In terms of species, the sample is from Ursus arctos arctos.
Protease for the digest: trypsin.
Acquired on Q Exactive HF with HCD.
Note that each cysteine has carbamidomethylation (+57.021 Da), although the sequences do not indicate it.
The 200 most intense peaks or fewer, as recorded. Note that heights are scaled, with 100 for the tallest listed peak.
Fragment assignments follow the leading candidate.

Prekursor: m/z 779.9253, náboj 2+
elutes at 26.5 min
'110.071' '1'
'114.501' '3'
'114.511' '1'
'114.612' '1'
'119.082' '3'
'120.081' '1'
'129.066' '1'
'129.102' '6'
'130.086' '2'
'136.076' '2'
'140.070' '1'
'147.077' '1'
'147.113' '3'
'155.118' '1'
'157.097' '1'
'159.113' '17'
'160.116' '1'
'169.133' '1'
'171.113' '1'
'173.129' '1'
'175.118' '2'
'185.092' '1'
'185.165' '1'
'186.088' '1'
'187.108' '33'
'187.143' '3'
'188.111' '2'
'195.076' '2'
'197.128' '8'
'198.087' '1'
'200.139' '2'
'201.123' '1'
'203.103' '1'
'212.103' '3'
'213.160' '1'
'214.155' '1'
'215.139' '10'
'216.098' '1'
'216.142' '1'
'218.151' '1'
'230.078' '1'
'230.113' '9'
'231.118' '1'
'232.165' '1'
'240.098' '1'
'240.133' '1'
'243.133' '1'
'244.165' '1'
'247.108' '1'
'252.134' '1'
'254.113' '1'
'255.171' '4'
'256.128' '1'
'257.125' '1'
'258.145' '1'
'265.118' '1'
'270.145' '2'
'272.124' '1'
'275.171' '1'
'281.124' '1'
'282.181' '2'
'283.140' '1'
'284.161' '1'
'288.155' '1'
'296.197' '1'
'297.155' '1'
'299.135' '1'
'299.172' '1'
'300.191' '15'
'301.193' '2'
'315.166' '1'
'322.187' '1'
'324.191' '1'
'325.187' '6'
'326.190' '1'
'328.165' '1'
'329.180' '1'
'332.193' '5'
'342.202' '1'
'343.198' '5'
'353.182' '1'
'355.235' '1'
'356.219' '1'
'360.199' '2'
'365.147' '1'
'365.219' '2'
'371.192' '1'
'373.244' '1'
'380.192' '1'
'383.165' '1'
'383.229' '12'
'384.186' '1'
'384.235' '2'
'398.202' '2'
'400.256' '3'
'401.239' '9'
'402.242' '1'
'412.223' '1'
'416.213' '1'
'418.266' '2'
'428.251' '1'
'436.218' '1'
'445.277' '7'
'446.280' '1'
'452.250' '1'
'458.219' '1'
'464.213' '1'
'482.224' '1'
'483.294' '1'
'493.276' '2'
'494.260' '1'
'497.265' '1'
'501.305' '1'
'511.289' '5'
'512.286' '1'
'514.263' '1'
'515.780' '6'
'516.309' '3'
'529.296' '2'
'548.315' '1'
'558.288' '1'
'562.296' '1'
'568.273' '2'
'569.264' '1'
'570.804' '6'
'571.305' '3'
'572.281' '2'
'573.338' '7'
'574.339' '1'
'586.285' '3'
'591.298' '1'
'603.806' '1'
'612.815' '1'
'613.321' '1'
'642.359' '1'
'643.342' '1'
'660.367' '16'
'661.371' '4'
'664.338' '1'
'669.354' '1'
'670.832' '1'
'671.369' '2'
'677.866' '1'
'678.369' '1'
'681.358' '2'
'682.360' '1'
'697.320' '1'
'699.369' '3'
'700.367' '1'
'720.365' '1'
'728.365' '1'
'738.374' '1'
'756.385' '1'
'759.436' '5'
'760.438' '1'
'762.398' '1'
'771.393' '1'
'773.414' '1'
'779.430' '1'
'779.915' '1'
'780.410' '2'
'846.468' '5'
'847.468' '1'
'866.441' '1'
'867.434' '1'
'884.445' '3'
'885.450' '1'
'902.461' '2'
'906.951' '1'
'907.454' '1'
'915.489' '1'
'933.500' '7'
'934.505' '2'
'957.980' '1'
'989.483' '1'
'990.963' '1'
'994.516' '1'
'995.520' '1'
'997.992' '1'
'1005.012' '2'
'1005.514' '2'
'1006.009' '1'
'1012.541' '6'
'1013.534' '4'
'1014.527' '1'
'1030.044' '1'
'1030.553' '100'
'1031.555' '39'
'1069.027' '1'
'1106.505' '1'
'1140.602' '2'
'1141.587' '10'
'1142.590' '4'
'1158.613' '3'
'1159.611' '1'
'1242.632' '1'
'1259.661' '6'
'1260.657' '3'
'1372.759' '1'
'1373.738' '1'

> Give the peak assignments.
- 147.11: y1
- 275.17: y2
- 332.19: y3
- 445.28: y4
- 516.31: y5
- 573.34: y6
- 660.37: y7
- 759.44: y8
- 846.47: y9
- 933.50: y10
- 1030.55: y11
- 515.78: y11++
- 1158.61: y12
- 1259.66: y13
- 187.11: b2
- 300.19: b3
- 401.24: b4
- 529.30: b5
- 129.10: y1-H2O
- 130.09: y1-NH3
- 258.15: y2-NH3
- 315.17: y3-NH3
- 428.25: y4-NH3
- 642.36: y7-H2O
- 643.34: y7-NH3
- 915.49: y10-H2O
- 1012.54: y11-H2O
- 1140.60: y12-H2O
- 1141.59: y12-NH3
- 570.80: y12-H2O++
- 1242.63: y13-NH3
- 677.87: y14-H2O++
- 678.37: y14-NH3++
- 282.18: b3-H2O
- 383.23: b4-H2O
- 511.29: b5-H2O
- 159.11: a2
- 373.24: a4
- 501.31: a5
- 129.07: int(GA)
- 157.10: int(PS-CO)
- 171.11: int(LG)
- 185.09: int(PS)
- 185.17: int(VL-CO)
- 186.09: int(GQ)
- 187.14: int(LT-CO)
- 197.13: int(LT-H2O)
- 198.09: int(SGA-H2O)
- 212.10: int(TQ-H2O)
- 213.16: int(VL)
- 215.14: int(LT)
- 216.10: int(SGA)
- 230.11: int(TQ)
- 254.11: int(PSS-H2O)
- 272.12: int(PSS)
- 299.17: int(LGQ)
- 325.19: int(LTQ-H2O)
- 329.18: int(SGAL)
- 343.20: int(LTQ)
- 371.19: int(PSSV)
- 160.12: a2 iso1
- 188.11: b2 iso1
- 216.14: int(LT) iso1
- 231.12: int(TQ) iso1
- 301.19: b3 iso1
- 326.19: int(LTQ-H2O) iso1
- 384.24: b4-H2O iso1
- 402.24: b4 iso1
- 446.28: y4 iso1
- 571.31: y12-H2O++ iso1
- 574.34: y6 iso1
- 661.37: y7 iso1
- 760.44: y8 iso1
- 847.47: y9 iso1
- 934.51: y10 iso1
- 1031.56: y11 iso1
- 1142.59: y12-NH3 iso1
- 1159.61: y12 iso1
- 1260.66: y13 iso1

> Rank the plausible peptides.
1. SVLTQPSSVSGALGQK [99%]

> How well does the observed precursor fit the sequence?
Since the calculated m/z is 779.9254, the error works out to -0.1 ppm.